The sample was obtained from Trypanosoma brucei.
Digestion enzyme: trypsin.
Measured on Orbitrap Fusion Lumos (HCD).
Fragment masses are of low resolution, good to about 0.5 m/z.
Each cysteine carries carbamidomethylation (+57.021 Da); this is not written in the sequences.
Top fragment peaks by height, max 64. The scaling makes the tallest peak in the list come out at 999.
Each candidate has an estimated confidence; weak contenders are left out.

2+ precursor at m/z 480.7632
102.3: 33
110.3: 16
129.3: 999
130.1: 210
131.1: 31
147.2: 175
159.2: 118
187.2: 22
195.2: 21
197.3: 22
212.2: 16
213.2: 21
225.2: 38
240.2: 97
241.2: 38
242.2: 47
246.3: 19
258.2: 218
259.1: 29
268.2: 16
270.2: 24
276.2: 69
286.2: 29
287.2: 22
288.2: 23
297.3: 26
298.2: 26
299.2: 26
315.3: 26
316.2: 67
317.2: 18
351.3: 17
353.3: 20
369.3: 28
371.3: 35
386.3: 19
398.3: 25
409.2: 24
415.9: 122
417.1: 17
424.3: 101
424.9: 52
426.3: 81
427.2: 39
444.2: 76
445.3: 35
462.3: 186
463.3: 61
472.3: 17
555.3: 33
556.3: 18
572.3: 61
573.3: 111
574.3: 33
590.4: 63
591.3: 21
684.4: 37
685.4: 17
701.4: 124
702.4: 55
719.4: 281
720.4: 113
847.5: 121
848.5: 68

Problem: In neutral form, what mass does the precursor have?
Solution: Taking the proton mass 1.00728 off the m/z and then multiplying by 2 gives 959.512 Da.

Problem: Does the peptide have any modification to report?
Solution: The answer is no.

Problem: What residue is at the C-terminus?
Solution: Lysine, i.e. K.

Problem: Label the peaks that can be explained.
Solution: 147.2 = y1, 276.2 = y2, 462.3 = y3, 590.4 = y4, 719.4 = y5, 847.5 = y6, 424.3 = y6^2+, 242.2 = b2, 371.3 = b3, 129.3 = y1-H2O, 258.2 = y2-H2O, 444.2 = y3-H2O, 572.3 = y4-H2O, 573.3 = y4-NH3, 701.4 = y5-H2O, 225.2 = b2-NH3, 353.3 = b3-H2O, 159.2 = immonium W, 463.3 = y3 iso1, 574.3 = y4-NH3 iso1, 591.3 = y4 iso1, 720.4 = y5 iso1, 848.5 = y6 iso1

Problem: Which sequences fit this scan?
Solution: LKEQWEK
Conf.: firm, 99%

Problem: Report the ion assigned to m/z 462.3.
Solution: You are looking at y3 at m/z 462.3, which corresponds to the last 3 residues (WEK), charge 1+.

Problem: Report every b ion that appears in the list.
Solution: b2 and b3.